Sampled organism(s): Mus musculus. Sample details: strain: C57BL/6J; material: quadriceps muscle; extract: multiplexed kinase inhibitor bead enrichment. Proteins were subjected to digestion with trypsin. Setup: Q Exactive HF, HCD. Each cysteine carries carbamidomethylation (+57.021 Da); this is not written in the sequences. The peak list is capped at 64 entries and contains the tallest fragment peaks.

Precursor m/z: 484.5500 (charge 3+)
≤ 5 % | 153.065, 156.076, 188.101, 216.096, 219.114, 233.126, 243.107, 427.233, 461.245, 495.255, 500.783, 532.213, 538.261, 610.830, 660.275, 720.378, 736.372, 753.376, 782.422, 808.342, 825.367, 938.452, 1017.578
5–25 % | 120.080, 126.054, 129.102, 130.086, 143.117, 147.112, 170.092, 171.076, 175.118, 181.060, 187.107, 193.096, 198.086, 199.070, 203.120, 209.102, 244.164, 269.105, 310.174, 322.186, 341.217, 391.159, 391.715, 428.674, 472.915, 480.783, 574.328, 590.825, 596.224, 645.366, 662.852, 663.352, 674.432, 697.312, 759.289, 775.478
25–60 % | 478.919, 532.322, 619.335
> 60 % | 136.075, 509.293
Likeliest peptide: NMMHIQSDNAYK
How sure: near certain
Mods: none
Molecular formula: C60H94N18O20S2
Theoretical neutral mass: 1450.6333 Da
Backbone bonds with an ion: 7 of 11
From protein: Nebulin (Neb, A0A571BF58)
Organism: Mus musculus
Peak labels:
147.11	y1
310.17	y2
495.26	y4
697.31	y6
825.37	y7
938.45	y8
538.26	y9++
129.10	y1-H2O
130.09	y1-NH3
808.34	y7-NH3
136.08	Imm-Y